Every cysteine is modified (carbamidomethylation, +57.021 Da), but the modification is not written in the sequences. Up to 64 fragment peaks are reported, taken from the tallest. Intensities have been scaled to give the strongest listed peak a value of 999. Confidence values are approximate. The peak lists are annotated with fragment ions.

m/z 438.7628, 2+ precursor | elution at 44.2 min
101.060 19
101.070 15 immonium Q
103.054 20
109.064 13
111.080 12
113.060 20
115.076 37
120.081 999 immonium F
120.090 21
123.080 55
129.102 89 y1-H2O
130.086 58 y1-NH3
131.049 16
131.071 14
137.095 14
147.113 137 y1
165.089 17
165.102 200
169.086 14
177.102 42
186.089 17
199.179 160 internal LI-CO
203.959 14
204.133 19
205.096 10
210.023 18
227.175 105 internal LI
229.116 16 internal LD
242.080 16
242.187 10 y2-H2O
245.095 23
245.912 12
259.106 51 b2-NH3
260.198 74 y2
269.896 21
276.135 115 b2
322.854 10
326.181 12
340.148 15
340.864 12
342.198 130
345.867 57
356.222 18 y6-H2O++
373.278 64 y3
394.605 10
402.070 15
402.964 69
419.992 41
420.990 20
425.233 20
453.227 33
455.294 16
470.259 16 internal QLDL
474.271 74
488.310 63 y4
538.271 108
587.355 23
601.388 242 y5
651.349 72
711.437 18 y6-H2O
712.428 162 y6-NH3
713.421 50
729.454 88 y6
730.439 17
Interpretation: FQLDLIK, probability 99%
Mods: none
Chemical formula: C42H69N9O11
Precursor mass error: -0.7 ppm
Bonds covered: 6 of 6
From protein: Uncharacterized protein YrzA (yrzA, O32030)
Position in protein: 3-9
Cleavage: one end was not made by the enzyme
Order not shown by the fragments: none

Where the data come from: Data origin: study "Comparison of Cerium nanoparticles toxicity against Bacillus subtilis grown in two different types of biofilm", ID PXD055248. Material from Bacillus subtilis was analysed. The sample: strain: NCIB3610. Proteolytic enzyme: trypsin. The mass spectrometer used for acquisition was Q Exactive.